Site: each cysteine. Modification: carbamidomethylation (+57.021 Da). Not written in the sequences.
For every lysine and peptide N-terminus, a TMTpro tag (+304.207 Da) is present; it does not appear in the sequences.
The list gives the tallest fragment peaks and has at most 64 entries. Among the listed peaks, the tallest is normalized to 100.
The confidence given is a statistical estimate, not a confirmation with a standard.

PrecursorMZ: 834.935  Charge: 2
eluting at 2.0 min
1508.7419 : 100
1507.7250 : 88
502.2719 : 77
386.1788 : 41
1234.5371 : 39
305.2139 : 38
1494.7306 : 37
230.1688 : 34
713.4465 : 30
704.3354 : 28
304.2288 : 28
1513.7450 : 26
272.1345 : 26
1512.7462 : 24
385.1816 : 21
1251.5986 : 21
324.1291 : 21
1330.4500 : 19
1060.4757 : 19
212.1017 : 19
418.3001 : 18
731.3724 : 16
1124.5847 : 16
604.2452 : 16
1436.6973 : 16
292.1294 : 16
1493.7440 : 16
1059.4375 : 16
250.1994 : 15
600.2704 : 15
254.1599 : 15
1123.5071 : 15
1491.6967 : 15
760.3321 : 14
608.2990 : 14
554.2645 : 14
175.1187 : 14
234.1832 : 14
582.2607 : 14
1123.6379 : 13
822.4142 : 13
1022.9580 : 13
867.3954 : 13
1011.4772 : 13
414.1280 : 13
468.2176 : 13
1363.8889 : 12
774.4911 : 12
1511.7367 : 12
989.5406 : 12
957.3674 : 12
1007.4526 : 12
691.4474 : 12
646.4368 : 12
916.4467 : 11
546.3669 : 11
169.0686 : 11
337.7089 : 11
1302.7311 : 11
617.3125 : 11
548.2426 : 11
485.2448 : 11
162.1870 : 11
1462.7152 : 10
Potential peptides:
1. IQQQYSDVNNR | almost certain
Calculated mass: 1667.8552 Da
Backbone bonds with an ion: 7 of 10
Protein: Spectrin beta chain, non-erythrocytic 1 (SPTBN1, Q01082)
Protein's organism: Homo sapiens
Peptide ends: one end was not made by the enzyme
Stretches of unproven order: V8-N10
Peaks accounted for: y1 175.1187, y2-NH3 272.1345, intact tag 305.2139, internal QQQ 385.1816, y3-NH3 386.1788, b1 418.3001, y4-NH3 485.2448, y4 502.2719, b2 546.3669, internal QQQY 548.2426, y5-NH3 600.2704, y5 617.3125, y6 704.3354, y7 867.3954, y9 1123.5071, y10-NH3 1234.5371, b10 1494.7306

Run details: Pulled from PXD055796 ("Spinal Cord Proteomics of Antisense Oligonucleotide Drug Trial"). Origin (species): Homo sapiens. Sample details: run type: fraction series; material: spinal cord tissue; extract: high-pH reversed-phase peptide fraction; fraction: 62. Digest: trypsin. The peptide ions were fragmented by HCD; the mass spectrometer was Orbitrap Astral.